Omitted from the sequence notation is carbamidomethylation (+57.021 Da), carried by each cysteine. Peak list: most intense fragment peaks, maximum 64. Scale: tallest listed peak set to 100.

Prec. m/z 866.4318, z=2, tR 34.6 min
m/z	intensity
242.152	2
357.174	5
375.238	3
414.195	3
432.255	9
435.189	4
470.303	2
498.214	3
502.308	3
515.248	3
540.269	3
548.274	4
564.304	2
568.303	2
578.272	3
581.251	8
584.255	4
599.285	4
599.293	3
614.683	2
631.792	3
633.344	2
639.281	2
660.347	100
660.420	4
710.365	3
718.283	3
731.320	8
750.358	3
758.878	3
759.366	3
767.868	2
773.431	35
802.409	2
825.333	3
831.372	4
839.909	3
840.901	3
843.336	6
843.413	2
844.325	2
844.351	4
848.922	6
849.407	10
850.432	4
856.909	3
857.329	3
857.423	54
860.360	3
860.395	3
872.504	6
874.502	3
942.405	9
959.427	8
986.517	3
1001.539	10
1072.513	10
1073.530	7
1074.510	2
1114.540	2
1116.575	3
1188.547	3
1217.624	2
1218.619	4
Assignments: 660.35 -> y6, 857.42 -> parent-H2O^2+, 773.43 -> y7, 1001.54 -> y9, 1072.51 -> b10, 942.41 -> b9-NH3, 432.26 -> y4, 959.43 -> b9, 731.32 -> b7, 872.50 -> y8, 843.34 -> b8-NH3, 357.17 -> b3, 515.25 -> b5, 1116.58 -> y10, 860.36 -> b8, 414.20 -> b4, 375.24 -> y3, 498.21 -> b5-NH3, 242.15 -> b2, 1217.62 -> y11, 802.41 -> y15^2+
Top candidate: QIDGTTDEVLPMGSLR (prob. 50%); alternatively QIDGTTDEVLPMGSIR (prob. 50%)
Precursor neutral mass: 1730.849 Da

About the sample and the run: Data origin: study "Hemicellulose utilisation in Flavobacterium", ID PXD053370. Sampled organism(s): Flavobacterium sp. F52. Sample conditions: material: whole cells; medium: minimal A medium with glucose. Enzymatic digestion was performed using trypsin. The instrument in this experiment was Orbitrap Fusion.